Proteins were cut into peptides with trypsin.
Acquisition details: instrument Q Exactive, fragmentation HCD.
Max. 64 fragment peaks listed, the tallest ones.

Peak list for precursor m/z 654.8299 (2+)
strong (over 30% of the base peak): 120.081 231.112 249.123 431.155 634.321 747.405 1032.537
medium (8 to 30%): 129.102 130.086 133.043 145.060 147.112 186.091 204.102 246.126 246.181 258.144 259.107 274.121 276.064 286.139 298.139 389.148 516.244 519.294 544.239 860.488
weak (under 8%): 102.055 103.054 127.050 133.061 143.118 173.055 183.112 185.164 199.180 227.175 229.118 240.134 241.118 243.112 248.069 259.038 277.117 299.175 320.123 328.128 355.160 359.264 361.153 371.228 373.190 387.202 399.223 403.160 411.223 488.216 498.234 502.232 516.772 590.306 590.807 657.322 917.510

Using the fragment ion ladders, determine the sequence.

The precursor's neutral mass is 1307.645 Da, given m/z 654.8299 and charge 2+.

Starting from water plus a proton (19.018), the y series reads from the C-terminus:
y1 147.112: +128.094 = K
y2 246.181: +99.069 = V
y3 359.264: +113.083 = L/I
y4 519.294: +160.030 = C(+57.02)
y5 634.321: +115.027 = D
y6 747.405: +113.084 = L/I
y7 860.488: +113.083 = L/I
y8 917.510: +57.022 = G
y9 1032.537: +115.027 = a gap consistent with D
Interval from the last y ion to the full peptide (MH+): 276.12 = maybe E + F; order not shown

These singly charged ions give only part of the sequence: [276.12 Da][115.027 Da]GLLDC[+57.0215]LVK. Any L could be I.

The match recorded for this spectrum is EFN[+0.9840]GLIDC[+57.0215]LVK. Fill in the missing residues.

The gap of 276.12 is EF, calculated 276.111.
The gap of 115.027 is N[+0.9840], calculated 115.027.
Whole peptide: calculated 1307.643 Da, measured 1307.645.

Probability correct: 0.99
Fragment ions: 147.112 (y1+) | 246.181 (y2+) | 359.264 (y3+) | 519.294 (y4+) | 634.321 (y5+) | 747.405 (y6+) | 860.488 (y7+) | 917.510 (y8+) | 1032.537 (y9+) | 516.772 (y9++) | 590.306 (y10++) | 277.117 (b2+) | 129.102 (y1-H2O+) | 130.086 (y1-NH3+) | 259.107 (b2-H2O+) | 431.155 (b4-H2O+) | 544.239 (b5-H2O+) | 657.322 (b6-H2O+) | 102.055 (a1+) | 249.123 (a2+) | 145.060 (internal N[+0.9840]G-CO) | 173.055 (internal N[+0.9840]G) | 199.180 (internal LI-CO) | 227.175 (internal LI) | 229.118 (internal ID) | 246.126 (internal C[+57.0215]L-CO) | 248.069 (internal DC[+57.0215]-CO) | 274.121 (internal C[+57.0215]L) | 276.064 (internal DC[+57.0215]) | 286.139 (internal N[+0.9840]GL) | 320.123 (internal FN[+0.9840]G) | 373.190 (internal C[+57.0215]LV) | 389.148 (internal IDC[+57.0215]) | 399.223 (internal N[+0.9840]GLI) | 488.216 (internal DC[+57.0215]LV) | 502.232 (internal LIDC[+57.0215]) | 120.081 (imm F) | 133.043 (imm C(cam)) | 590.807 (y10++ M+1)